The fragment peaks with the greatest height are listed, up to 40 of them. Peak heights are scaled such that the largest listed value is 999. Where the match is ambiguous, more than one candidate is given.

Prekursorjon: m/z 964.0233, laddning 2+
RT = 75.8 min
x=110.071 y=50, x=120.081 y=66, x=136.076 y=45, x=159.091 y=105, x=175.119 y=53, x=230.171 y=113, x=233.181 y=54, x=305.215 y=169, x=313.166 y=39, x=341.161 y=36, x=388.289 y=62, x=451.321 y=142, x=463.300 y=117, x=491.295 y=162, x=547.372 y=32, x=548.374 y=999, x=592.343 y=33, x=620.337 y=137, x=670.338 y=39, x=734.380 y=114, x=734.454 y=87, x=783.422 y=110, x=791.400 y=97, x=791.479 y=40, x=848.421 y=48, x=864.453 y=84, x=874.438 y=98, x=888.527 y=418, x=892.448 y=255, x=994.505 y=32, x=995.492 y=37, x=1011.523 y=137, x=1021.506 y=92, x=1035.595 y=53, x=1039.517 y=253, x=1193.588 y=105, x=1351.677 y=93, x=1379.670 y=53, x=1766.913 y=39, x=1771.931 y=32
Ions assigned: y_1 +K(tmtpro) = 451.321, y_2 +P = 548.374, y_3 +W = 734.454, y_4 +G = 791.479, y_5 +P = 888.527, y_6 +F = 1035.595, b_1 +(tmtpro)-W = 491.295, b_2 +E = 620.337, b_3 +N = 734.380, b_4 +G = 791.400, b_5 +T = 892.448, b_6 +F = 1039.517, b_8 +PG = 1193.588, b_9 +W = 1379.670, b_5-H2O = 874.438, b_6-H2O = 1021.506, a_1 = 463.300, a_2 = 592.343, a_5 = 864.453, a_6 = 1011.523, a_9 = 1351.677, int(PGW) = 341.161, immonium F = 120.081, immonium W = 159.091, cleaved tag = 305.215
First choice: (tmtpro)-WENGTFPGWPK(tmtpro)
Chance of being right: 99%
Modified residues: a TMTpro tag on the N-terminus and a TMTpro tag on K11 | Precursor mass error: +1.8 ppm | Share of listed intensity explained: 83% | Bond coverage: 10 of 10 | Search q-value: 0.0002 | Organism: Homo sapiens | Neutral mass: 1926.032 Da | Stretches of unproven order: none

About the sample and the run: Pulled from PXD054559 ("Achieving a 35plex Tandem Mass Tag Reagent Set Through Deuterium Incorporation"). The sample originates from Homo sapiens. Conditions of this sample: material: cells. The proteins had been digested by trypsin. Fragmentation used: HCD.